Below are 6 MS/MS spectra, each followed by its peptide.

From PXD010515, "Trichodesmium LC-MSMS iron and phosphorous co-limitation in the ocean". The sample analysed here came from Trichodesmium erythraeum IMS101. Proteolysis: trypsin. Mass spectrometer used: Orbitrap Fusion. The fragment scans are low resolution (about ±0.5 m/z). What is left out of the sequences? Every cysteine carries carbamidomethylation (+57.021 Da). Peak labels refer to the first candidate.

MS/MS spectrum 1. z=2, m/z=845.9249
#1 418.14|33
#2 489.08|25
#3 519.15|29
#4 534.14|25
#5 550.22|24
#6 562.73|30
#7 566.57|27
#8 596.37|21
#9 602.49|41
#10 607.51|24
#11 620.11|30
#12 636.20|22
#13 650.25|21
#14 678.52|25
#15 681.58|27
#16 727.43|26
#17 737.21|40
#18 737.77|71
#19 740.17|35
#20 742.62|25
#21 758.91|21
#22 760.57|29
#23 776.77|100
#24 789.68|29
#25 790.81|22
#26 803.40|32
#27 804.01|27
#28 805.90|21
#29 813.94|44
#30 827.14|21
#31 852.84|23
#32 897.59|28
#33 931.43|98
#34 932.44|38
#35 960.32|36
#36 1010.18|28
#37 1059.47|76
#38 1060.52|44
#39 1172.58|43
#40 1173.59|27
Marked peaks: 418.14 is y4 | 489.08 is y5 +A | 602.49 is y6 +L | 931.43 is y9 +SNQ | 1059.47 is y10 +Q | 1172.58 is y11 +L | 519.15 is b4 | 932.44 is y9 M+1 | 1060.52 is y10 M+1 | 1173.59 is y11 M+1
Possible sequences:
1. LEEM[+15.9949]LQSNQLAATAR 99%
Monoisotopic mass: 1689.8356 Da
Mass error: -0.2 ppm
Bond coverage: 6 of 14

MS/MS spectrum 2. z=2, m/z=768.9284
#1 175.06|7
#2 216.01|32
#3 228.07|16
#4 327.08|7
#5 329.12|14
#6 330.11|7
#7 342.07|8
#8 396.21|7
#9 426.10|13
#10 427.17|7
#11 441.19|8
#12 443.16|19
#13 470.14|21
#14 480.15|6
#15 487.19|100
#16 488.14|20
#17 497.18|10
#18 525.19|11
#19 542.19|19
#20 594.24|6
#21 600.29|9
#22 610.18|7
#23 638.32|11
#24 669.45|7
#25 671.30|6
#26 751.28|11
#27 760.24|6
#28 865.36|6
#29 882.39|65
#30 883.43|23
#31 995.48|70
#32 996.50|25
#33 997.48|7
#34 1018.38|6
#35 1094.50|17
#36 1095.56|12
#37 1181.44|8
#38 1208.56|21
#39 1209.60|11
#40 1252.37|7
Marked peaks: 175.06 is y1 +R | 487.19 is y4 +PTN | 600.29 is y5 +I | 671.30 is y6 +A | 882.39 is y8 +NP | 995.48 is y9 +L | 1094.50 is y10 +V | 1208.56 is y11 +N | 216.01 is b2 +TN | 329.12 is b3 +L | 443.16 is b4 +N | 542.19 is b5 +V | 470.14 is y4-NH3 | 865.36 is y8-NH3 | 426.10 is b4-NH3 | 525.19 is b5-NH3 | 638.32 is b6-NH3 | 751.28 is b7-H2O or y7-NH3 | 488.14 is y4 M+1 | 883.43 is y8 M+1 | 996.50 is y9 M+1 | 1095.56 is y10 M+1 | 1209.60 is y11 M+1
Possible sequences:
1. TNLNVLNPAIPTNR 99%
Monoisotopic mass: 1535.8420 Da
Mass error: +0.2 ppm
Bond coverage: 9 of 13

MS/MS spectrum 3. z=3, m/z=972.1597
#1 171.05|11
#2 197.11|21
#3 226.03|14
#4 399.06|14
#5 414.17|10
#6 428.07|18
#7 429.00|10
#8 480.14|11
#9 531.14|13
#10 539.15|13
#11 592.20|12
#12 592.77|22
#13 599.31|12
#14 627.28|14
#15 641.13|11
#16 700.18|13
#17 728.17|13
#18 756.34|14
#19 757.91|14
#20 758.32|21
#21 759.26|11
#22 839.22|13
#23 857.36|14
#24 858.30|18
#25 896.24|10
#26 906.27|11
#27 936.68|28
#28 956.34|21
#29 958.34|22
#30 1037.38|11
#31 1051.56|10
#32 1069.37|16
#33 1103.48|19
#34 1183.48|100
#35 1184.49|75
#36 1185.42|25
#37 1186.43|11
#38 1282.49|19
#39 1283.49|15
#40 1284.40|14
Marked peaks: 480.14 is y4 | 627.28 is y5 +F | 756.34 is y6 +E | 958.34 is y8 +SD | 1183.48 is y10 +PQ | 592.20 is y10^2 | 1282.49 is y11 +V | 599.31 is b6 | 728.17 is b7 +E | 857.36 is b8 +E | 956.34 is b9 +V | 1103.48 is b10 +F | 1069.37 is y9-NH3 | 171.05 is a2 | 1184.49 is y10 M+1 | 1283.49 is y11 M+1
Possible sequences:
1. VVTEGLEEVFSDLTIVPQSDEFGYIK 90%
Monoisotopic mass: 2913.4535 Da
Mass error: +1.3 ppm
Bond coverage: 11 of 25

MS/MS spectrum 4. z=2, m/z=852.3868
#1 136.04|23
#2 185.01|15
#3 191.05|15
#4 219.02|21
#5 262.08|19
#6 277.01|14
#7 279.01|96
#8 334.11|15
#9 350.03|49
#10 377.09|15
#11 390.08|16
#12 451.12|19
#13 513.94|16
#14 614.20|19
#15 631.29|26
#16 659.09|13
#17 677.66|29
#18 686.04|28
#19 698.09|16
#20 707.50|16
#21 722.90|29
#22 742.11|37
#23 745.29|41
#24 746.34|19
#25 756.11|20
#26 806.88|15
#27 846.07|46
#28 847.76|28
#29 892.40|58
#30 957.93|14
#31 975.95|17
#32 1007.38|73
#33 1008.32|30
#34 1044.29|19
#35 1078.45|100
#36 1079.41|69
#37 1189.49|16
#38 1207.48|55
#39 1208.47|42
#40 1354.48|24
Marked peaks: 262.08 is y2 +SR | 390.08 is y3 +Q | 631.29 is y5 +QL | 745.29 is y6 +N | 892.40 is y7 +F | 1007.38 is y8 +D | 1078.45 is y9 +A | 1207.48 is y10 +E | 1354.48 is y11 +F | 677.66 is y11^2 | 279.01 is b2 +YD | 350.03 is b3 +A | 614.20 is y5-NH3 | 1189.49 is y10-H2O | 746.34 is y6 M+1 | 1008.32 is y8 M+1 | 1079.41 is y9 M+1 | 1208.47 is y10 M+1
Possible sequences:
1. YDAFEADFNQLQSR 99%
Monoisotopic mass: 1702.7587 Da
Mass error: +0.2 ppm
Bond coverage: 10 of 13

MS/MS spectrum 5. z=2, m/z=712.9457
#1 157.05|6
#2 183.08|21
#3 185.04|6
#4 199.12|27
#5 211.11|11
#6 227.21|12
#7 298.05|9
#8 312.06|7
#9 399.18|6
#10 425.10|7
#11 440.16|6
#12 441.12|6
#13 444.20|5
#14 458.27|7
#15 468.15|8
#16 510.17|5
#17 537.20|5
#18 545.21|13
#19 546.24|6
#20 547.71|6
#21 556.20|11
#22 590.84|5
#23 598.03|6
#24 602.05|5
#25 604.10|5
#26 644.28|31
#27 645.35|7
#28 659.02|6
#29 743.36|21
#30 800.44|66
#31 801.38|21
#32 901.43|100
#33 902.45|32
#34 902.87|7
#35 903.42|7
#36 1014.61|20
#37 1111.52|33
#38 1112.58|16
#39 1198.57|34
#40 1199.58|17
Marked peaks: 458.27 is y4 | 545.21 is y5 +S | 644.28 is y6 +V | 743.36 is y7 +V | 800.44 is y8 +G | 901.43 is y9 +T | 1014.61 is y10 +I | 1111.52 is y11 +P | 556.20 is y11^2 | 1198.57 is y12 +S | 227.21 is b2 +LI | 157.05 is y1-H2O | 440.16 is y4-H2O | 590.84 is y12-H2O^2 | 199.12 is a2 | 645.35 is y6 M+1 | 801.38 is y8 M+1 | 902.45 is y9 M+1 | 1112.58 is y11 M+1 | 1199.58 is y12 M+1
Possible sequences:
1. LISPITGVVSALVR 99%
Monoisotopic mass: 1423.8762 Da
Mass error: +0.4 ppm
Bond coverage: 9 of 13

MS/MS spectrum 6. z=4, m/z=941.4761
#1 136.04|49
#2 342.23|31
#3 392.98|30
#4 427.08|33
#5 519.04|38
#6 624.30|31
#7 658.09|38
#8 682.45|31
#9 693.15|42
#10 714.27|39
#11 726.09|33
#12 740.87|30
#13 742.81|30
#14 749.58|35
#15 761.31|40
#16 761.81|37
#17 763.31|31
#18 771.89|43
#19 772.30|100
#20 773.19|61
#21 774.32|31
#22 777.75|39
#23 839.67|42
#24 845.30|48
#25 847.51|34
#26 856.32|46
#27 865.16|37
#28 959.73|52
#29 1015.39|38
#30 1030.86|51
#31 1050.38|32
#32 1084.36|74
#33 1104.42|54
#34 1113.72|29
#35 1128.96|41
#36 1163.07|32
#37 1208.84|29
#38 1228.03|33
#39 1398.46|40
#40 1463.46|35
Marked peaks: 519.04 is y4 | 772.30 is y7 +PVG | 1463.46 is y13 | 845.30 is y15^2 +LL | 959.73 is y17^2 +DI | 1030.86 is y19^2 +AA | 1104.42 is y20^2 +M[+15.9949] | 839.67 is y23^3 +PVL | 856.32 is b9 | 1084.36 is b11 +LD | 136.04 is immonium Y | 773.19 is y7 M+1
Possible sequences:
1. QGENVGTGLLDYPVLM[+15.9949]AADILLYDADKVPVGEDQK 90%
Monoisotopic mass: 3761.8710 Da
Mass error: +1.1 ppm
Bond coverage: 10 of 34